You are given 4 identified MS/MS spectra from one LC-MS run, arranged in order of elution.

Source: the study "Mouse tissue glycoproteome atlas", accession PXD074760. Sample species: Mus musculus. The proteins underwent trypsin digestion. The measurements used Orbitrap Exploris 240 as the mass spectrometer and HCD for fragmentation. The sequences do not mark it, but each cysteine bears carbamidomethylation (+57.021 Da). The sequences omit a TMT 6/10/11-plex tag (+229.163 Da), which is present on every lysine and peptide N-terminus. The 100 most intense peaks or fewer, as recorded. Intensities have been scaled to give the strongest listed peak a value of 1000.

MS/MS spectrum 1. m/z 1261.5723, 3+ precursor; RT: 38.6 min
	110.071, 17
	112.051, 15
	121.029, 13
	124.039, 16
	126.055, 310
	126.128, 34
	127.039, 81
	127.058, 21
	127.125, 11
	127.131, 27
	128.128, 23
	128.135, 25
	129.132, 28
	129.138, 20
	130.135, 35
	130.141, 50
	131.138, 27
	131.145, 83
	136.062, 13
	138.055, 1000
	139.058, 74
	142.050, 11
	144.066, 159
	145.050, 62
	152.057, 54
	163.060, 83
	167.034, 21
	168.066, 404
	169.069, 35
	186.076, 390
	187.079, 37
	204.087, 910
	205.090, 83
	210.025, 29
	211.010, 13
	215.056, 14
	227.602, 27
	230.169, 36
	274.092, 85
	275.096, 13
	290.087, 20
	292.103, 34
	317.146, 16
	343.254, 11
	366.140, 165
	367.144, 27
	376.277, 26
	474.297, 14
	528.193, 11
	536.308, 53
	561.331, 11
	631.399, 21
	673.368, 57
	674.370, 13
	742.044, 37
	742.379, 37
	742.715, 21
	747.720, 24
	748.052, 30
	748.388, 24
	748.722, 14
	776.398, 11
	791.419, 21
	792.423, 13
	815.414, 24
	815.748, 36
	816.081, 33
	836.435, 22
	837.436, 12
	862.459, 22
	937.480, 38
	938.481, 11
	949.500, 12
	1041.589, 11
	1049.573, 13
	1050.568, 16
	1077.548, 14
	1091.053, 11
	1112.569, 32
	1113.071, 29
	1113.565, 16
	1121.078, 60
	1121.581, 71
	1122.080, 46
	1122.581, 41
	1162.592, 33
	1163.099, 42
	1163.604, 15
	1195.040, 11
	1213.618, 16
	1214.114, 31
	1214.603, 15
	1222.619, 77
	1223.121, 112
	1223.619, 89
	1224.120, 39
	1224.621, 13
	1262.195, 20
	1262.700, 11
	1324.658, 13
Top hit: LMSTEASQNITYHCK, glycosylated (about 1541 Da of glycan, composition uncertain), taking the precursor as the M+1 isotope peak
Match probability: 0.90
Marked peaks: 138.055 -> ox HexNAc fragment; 204.087 -> ox HexNAc; 168.066 -> ox HexNAc-2H2O; 186.076 -> ox HexNAc-H2O; 366.140 -> ox HexHexNAc; 144.066 -> ox HexNAc fragment; 1223.121 -> Y1++ iso1; 1223.619 -> Y1++ iso2; 131.145 -> tag reporter; 205.090 -> ox HexNAc iso1; 1222.619 -> Y1++; 139.058 -> ox HexNAc fragment iso1; 1121.581 -> Y0++ iso1; 1121.078 -> Y0++; 673.368 -> y3+; 536.308 -> y2+; 130.141 -> tag reporter; 1122.080 -> Y0++ iso2; 1122.581 -> Y0++ iso3; 1224.120 -> Y1++ iso3; 937.480 -> y5+; 187.079 -> ox HexNAc-H2O iso1; 815.748 -> Y1+++ iso1; 230.169 -> intact tag; 169.069 -> ox HexNAc-2H2O iso1; 130.135 -> tag reporter; 126.128 -> tag reporter; 816.081 -> Y1+++ iso2; 748.052 -> Y0+++ iso1; 129.132 -> tag reporter; 127.131 -> tag reporter; 131.138 -> tag reporter; 367.144 -> ox HexHexNAc iso1; 376.277 -> y1+; 128.135 -> tag reporter; 815.414 -> Y1+++; 747.720 -> Y0+++; 748.388 -> Y0+++ iso2; 128.128 -> tag reporter; 836.435 -> y4+; 862.459 -> b6+; 791.419 -> b5+; 129.138 -> tag reporter; 110.071 -> Imm-H; 1050.568 -> y6+; 748.722 -> Y0+++ iso3; 474.297 -> b2+; 1077.548 -> b8+; 674.370 -> y3+ iso1; 792.423 -> b5+ iso1; 837.436 -> y4+ iso1; 949.500 -> b7+; 938.481 -> y5+ iso1; 127.125 -> tag reporter; 343.254 -> b1+; 528.193 -> ox Hex2HexNAc; 561.331 -> b3+

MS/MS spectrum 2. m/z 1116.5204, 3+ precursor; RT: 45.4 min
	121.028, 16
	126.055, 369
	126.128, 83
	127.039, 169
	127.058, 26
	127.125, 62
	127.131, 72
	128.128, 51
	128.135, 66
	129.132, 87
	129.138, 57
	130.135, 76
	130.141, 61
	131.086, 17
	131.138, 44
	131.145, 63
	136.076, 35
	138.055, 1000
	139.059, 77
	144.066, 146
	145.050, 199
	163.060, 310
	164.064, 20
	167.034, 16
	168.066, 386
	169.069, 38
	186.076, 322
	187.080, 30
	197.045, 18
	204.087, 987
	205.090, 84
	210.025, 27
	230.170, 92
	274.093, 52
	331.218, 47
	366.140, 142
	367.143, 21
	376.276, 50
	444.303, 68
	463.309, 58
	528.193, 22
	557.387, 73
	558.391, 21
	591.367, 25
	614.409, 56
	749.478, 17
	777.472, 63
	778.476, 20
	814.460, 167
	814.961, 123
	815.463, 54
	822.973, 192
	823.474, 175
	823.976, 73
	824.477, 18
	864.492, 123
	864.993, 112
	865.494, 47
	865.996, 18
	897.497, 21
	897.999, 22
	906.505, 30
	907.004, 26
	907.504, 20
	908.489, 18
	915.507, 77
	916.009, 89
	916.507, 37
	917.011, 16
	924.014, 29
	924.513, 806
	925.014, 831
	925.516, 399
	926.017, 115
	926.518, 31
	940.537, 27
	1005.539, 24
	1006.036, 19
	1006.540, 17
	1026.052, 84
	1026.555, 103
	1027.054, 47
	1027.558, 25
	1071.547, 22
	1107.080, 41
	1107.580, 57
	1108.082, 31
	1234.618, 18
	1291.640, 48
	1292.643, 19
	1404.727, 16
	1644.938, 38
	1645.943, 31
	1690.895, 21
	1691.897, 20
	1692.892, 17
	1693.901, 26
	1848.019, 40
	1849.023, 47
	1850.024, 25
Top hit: TLLGYYNQSK, glycosylated (about 1703 Da of glycan, composition uncertain)
Match probability: 0.90
Marked peaks: 138.055 -> ox HexNAc fragment; 204.087 -> ox HexNAc; 925.014 -> Y1++ iso1; 924.513 -> Y1++; 925.516 -> Y1++ iso2; 168.066 -> ox HexNAc-2H2O; 186.076 -> ox HexNAc-H2O; 822.973 -> Y0++; 823.474 -> Y0++ iso1; 144.066 -> ox HexNAc fragment; 366.140 -> ox HexHexNAc; 926.017 -> Y1++ iso3; 1026.555 -> Y2++ iso1; 230.170 -> intact tag; 129.132 -> tag reporter; 205.090 -> ox HexNAc iso1; 1026.052 -> Y2++; 126.128 -> tag reporter; 139.059 -> ox HexNAc fragment iso1; 130.135 -> tag reporter; 557.387 -> b3+; 823.976 -> Y0++ iso2; 127.131 -> tag reporter; 444.303 -> b2+; 128.135 -> tag reporter; 131.145 -> tag reporter; 777.472 -> b5+; 127.125 -> tag reporter; 130.141 -> tag reporter; 463.309 -> y2+; 1107.580 -> Y3++ iso1; 129.138 -> tag reporter; 614.409 -> b4+; 128.128 -> tag reporter; 376.276 -> y1+; 331.218 -> b1+; 1849.023 -> Y1+ iso1; 1027.054 -> Y2++ iso2; 131.138 -> tag reporter; 1107.080 -> Y3++; 1848.019 -> Y1+; 169.069 -> ox HexNAc-2H2O iso1; 1644.938 -> Y0+; 136.076 -> Imm-Y; 1108.082 -> Y3++ iso2; 1645.943 -> Y0+ iso1; 187.080 -> ox HexNAc-H2O iso1; 940.537 -> b6+; 591.367 -> y3+; 1850.024 -> Y1+ iso2; 1027.558 -> Y2++ iso3; 528.193 -> ox Hex2HexNAc; 367.143 -> ox HexHexNAc iso1; 558.391 -> b3+ iso1; 778.476 -> b5+ iso1; 824.477 -> Y0++ iso3; 749.478 -> a5+

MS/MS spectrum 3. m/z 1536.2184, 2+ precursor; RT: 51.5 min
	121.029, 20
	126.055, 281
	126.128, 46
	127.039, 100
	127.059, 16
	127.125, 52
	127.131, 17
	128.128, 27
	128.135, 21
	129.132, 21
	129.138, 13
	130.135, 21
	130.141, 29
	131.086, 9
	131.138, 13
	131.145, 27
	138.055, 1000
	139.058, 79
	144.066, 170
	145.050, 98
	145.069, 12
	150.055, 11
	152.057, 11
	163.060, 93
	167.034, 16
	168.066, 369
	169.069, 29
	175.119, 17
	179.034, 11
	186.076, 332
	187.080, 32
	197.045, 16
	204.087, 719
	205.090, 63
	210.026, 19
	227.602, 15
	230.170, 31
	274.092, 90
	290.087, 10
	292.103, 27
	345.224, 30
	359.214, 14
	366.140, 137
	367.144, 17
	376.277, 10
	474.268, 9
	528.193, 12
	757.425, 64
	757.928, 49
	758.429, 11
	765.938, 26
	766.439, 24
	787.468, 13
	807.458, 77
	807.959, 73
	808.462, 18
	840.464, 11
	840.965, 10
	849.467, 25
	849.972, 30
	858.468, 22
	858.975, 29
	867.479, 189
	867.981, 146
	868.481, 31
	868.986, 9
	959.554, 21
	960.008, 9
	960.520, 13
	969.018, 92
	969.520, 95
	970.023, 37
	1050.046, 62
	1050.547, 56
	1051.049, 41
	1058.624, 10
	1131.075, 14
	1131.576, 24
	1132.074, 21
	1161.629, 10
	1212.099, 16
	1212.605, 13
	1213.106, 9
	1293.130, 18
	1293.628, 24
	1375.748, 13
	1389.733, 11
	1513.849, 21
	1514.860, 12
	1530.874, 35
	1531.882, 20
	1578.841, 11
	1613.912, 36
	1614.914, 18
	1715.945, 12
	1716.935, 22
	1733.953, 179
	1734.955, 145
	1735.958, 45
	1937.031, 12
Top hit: ENVTATLVELGR, glycosylated (about 1541 Da of glycan, composition uncertain)
Match probability: 0.90
Marked peaks: 138.055 -> ox HexNAc fragment; 204.087 -> ox HexNAc; 168.066 -> ox HexNAc-2H2O; 186.076 -> ox HexNAc-H2O; 867.479 -> Y1++; 1733.953 -> Y1+; 144.066 -> ox HexNAc fragment; 867.981 -> Y1++ iso1; 1734.955 -> Y1+ iso1; 366.140 -> ox HexHexNAc; 969.520 -> Y2++ iso1; 969.018 -> Y2++; 139.058 -> ox HexNAc fragment iso1; 205.090 -> ox HexNAc iso1; 1050.046 -> Y3++; 1050.547 -> Y3++ iso1; 127.125 -> tag reporter; 126.128 -> tag reporter; 1735.958 -> Y1+ iso2; 1051.049 -> Y3++ iso2; 970.023 -> Y2++ iso2; 1530.874 -> Y0+; 187.080 -> ox HexNAc-H2O iso1; 230.170 -> intact tag; 868.481 -> Y1++ iso2; 345.224 -> y3+; 169.069 -> ox HexNAc-2H2O iso1; 130.141 -> tag reporter; 131.145 -> tag reporter; 128.128 -> tag reporter; 765.938 -> Y0++; 766.439 -> Y0++ iso1; 1131.576 -> Y4++ iso1; 959.554 -> y9+; 130.135 -> tag reporter; 1132.074 -> Y4++ iso2; 128.135 -> tag reporter; 129.132 -> tag reporter; 1531.882 -> Y0+ iso1; 127.131 -> tag reporter; 175.119 -> y1+; 367.144 -> ox HexHexNAc iso1; 1212.099 -> Y5++; 359.214 -> b1+; 1131.075 -> Y4++; 131.138 -> tag reporter; 787.468 -> y7+; 129.138 -> tag reporter; 1212.605 -> Y5++ iso1; 145.069 -> ox HexNAc fragment iso1; 1937.031 -> Y2+; 528.193 -> ox Hex2HexNAc; 1058.624 -> y10+; 868.986 -> Y1++ iso3; 1213.106 -> Y5++ iso2

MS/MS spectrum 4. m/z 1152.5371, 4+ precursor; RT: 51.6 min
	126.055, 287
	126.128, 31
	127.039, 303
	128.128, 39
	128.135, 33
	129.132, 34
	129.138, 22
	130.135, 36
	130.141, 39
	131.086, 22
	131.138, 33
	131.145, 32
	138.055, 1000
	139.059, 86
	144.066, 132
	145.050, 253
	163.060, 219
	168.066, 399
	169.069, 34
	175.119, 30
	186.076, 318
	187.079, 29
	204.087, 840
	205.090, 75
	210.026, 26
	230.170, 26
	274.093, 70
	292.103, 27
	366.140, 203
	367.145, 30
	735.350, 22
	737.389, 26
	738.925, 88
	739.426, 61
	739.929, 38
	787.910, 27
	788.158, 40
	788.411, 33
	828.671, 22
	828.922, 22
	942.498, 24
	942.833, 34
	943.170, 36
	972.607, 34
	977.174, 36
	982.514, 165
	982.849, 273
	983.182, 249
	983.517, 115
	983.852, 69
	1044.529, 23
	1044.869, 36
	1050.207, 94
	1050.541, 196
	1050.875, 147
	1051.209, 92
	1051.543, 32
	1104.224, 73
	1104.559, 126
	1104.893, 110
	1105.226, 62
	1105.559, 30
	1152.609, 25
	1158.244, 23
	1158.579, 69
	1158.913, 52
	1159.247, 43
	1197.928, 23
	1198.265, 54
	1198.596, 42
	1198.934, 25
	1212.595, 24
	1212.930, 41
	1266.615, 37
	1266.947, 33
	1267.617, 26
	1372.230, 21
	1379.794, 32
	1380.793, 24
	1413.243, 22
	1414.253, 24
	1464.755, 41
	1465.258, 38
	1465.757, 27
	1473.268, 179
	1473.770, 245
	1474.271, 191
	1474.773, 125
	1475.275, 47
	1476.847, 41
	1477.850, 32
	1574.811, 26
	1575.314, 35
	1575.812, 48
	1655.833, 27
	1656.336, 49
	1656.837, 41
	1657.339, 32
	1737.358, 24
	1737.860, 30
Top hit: CRNDTLNYPPYFPELTKR carrying about 1865 Da of N-glycan of unsettled composition
Match probability: 0.90
Marked peaks: 138.055 -> ox HexNAc fragment; 204.087 -> ox HexNAc; 168.066 -> ox HexNAc-2H2O; 186.076 -> ox HexNAc-H2O; 982.849 -> Y1+++ iso1; 983.182 -> Y1+++ iso2; 1473.770 -> Y1++ iso1; 366.140 -> ox HexHexNAc; 1050.541 -> Y2+++ iso1; 1474.271 -> Y1++ iso2; 1473.268 -> Y1++; 982.514 -> Y1+++; 1050.875 -> Y2+++ iso2; 144.066 -> ox HexNAc fragment; 1104.559 -> Y3+++ iso1; 1474.773 -> Y1++ iso3; 983.517 -> Y1+++ iso3; 1104.893 -> Y3+++ iso2; 1050.207 -> Y2+++; 1051.209 -> Y2+++ iso3; 738.925 -> y10++; 139.059 -> ox HexNAc fragment iso1; 205.090 -> ox HexNAc iso1; 1104.224 -> Y3+++; 1158.579 -> Y4+++ iso1; 1105.226 -> Y3+++ iso3; 739.426 -> y10++ iso1; 1158.913 -> Y4+++ iso2; 1656.336 -> Y3++ iso1; 1575.812 -> Y2++ iso2; 1159.247 -> Y4+++ iso3; 1656.837 -> Y3++ iso2; 1476.847 -> y10+; 788.158 -> Y2++++ iso1; 130.141 -> tag reporter; 128.128 -> tag reporter; 739.929 -> y10++ iso2; 130.135 -> tag reporter; 1575.314 -> Y2++ iso1; 169.069 -> ox HexNAc-2H2O iso1; 972.607 -> y6+; 129.132 -> tag reporter; 128.135 -> tag reporter; 788.411 -> Y2++++ iso2; 131.138 -> tag reporter; 131.145 -> tag reporter; 1657.339 -> Y3++ iso3; 1477.850 -> y10+ iso1; 1379.794 -> y9+; 126.128 -> tag reporter; 175.119 -> y1+; 367.145 -> ox HexHexNAc iso1; 187.079 -> ox HexNAc-H2O iso1; 1655.833 -> Y3++; 787.910 -> Y2++++; 1574.811 -> Y2++; 230.170 -> intact tag; 1380.793 -> y9+ iso1; 1158.244 -> Y4+++; 129.138 -> tag reporter